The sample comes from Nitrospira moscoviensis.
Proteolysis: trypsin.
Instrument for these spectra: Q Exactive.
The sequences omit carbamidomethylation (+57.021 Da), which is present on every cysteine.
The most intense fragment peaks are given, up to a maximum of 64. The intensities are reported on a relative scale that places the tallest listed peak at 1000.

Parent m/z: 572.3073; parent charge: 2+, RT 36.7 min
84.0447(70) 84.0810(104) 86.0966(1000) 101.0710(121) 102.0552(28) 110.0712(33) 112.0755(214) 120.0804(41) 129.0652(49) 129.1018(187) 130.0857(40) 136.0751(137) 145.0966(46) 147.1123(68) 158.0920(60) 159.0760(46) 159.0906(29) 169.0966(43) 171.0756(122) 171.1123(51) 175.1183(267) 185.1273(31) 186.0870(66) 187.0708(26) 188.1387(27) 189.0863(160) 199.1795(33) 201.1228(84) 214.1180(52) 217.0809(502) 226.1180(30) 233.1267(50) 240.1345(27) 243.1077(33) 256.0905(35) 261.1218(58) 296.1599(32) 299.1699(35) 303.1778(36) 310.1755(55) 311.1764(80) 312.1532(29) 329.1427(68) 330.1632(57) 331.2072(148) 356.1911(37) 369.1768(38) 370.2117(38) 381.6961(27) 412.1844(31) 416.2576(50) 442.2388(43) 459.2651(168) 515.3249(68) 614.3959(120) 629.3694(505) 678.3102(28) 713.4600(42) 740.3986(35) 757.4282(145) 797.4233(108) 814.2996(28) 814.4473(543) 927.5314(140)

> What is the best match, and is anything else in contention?
TDLGQGIQGVR
Confidence: very strong

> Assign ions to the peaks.
m/z 84.0447: immonium Q-NH3
m/z 86.0966: immonium L/I
m/z 101.0710: immonium Q
m/z 158.0920: y1-NH3
m/z 171.1123: LG internal
m/z 175.1183: y1
m/z 186.0870: GQ internal
m/z 189.0863: a2
m/z 217.0809: b2
m/z 243.1077: GQG internal
m/z 299.1699: LGQ internal
m/z 312.1532: b3-H2O
m/z 330.1632: b3
m/z 331.2072: y3
m/z 356.1911: LGQG internal
m/z 369.1768: b4-H2O
m/z 442.2388: y4-NH3
m/z 459.2651: y4
m/z 629.3694: y6
m/z 740.3986: y7-NH3
m/z 757.4282: y7
m/z 797.4233: y8-NH3
m/z 814.4473: y8
m/z 927.5314: y9